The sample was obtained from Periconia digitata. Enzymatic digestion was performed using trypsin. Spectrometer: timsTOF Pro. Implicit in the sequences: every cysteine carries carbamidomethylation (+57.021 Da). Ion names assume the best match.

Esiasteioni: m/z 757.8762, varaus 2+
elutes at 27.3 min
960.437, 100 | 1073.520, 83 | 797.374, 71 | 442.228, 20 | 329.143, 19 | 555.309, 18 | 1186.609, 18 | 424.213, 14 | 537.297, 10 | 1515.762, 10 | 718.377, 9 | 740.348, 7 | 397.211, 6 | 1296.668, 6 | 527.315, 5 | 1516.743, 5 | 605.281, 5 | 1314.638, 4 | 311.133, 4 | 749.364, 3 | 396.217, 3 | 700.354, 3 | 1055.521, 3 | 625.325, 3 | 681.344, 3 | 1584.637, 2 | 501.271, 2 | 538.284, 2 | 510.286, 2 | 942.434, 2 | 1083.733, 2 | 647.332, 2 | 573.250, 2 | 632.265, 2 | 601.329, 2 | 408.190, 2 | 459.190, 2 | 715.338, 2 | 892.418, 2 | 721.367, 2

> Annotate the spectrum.
625.325 [y5], 740.348 [y6 +D], 797.374 [y7 +G], 960.437 [y8 +Y], 1073.520 [y9 +I], 1186.609 [y10 +I], 329.143 [b3 +EAQ], 442.228 [b4 +I], 555.309 [b5 +I], 718.377 [b6 +Y], 408.190 [y3-NH3], 942.434 [y8-H2O], 1055.521 [y9-H2O], 1296.668 [y11-H2O], 311.133 [b3-H2O], 424.213 [b4-H2O], 537.297 [b5-H2O], 538.284 [b5-NH3], 700.354 [b6-H2O], 527.315 [a5], 749.364 [p-NH3^2]

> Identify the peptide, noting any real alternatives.
EAQIIYGDSISYR 99%